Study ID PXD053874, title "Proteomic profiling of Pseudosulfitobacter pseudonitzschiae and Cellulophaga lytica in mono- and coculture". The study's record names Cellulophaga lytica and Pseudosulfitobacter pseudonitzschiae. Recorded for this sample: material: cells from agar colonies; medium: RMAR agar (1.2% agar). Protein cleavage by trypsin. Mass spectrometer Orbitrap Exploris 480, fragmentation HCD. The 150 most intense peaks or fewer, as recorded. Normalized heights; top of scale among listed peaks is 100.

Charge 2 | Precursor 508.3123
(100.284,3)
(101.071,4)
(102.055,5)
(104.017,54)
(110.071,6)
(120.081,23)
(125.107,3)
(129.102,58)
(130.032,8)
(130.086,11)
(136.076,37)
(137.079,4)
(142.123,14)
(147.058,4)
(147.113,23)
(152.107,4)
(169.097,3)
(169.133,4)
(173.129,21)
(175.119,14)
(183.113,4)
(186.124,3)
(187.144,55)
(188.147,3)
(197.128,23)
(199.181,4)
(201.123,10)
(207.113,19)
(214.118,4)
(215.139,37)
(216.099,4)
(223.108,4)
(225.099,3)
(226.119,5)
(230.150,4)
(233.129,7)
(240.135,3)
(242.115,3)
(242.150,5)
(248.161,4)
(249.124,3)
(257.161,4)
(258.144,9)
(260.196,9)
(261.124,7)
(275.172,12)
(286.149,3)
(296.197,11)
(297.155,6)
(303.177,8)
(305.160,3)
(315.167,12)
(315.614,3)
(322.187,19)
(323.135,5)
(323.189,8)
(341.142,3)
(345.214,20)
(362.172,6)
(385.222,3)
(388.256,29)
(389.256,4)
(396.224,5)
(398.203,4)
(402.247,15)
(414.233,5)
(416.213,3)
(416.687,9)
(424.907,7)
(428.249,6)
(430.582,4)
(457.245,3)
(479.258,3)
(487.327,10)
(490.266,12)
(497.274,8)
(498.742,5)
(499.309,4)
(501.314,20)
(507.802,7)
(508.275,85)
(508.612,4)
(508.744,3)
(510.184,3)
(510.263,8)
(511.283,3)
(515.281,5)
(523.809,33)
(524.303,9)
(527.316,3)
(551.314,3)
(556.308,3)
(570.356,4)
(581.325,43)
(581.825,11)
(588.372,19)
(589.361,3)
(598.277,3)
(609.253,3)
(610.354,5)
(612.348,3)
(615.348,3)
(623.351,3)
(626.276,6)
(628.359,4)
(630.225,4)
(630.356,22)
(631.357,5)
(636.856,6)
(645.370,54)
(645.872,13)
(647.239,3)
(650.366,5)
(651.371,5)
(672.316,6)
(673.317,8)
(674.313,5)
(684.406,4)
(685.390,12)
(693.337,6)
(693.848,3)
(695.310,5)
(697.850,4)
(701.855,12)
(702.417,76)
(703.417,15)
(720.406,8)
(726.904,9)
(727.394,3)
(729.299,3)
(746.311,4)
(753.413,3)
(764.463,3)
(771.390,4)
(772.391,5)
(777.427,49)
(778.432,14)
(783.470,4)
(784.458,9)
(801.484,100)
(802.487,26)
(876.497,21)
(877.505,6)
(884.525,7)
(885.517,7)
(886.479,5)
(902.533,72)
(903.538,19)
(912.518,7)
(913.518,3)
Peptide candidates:
- ITVNTVLQK | 99%
Modified residues: none
Mass error: +2.7 ppm
Matched intensity: 40%
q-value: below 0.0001
Species: Cellulophaga lytica
Observed mass: 1014.610 Da
Residues whose order the peaks leave open: none
Interpreted peaks: [(147.11, "y1"), (275.17, "y2"), (388.26, "y3"), (487.33, "y4"), (588.37, "y5"), (702.42, "y6"), (801.48, "y7"), (902.53, "y8"), (215.14, "b2"), (428.25, "b4"), (129.10, "y1-18"), (130.09, "y1-17"), (257.16, "y2-18"), (258.14, "y2-17"), (570.36, "y5-18"), (684.41, "y6-18"), (685.39, "y6-17"), (783.47, "y7-18"), (784.46, "y7-17"), (884.53, "y8-18"), (197.13, "b2-18"), (296.20, "b3-18"), (511.28, "b5-18"), (610.35, "b6-18"), (187.14, "a2"), (499.31, "precursor-18^2"), (297.16, "internal TVN-18"), (315.17, "internal TVN"), (414.23, "internal VNTV"), (416.21, "internal TVNT"), (101.07, "imm Q"), (188.15, "a2 iso1"), (389.26, "y3 iso1"), (703.42, "y6 iso1"), (802.49, "y7 iso1"), (903.54, "y8 iso1")]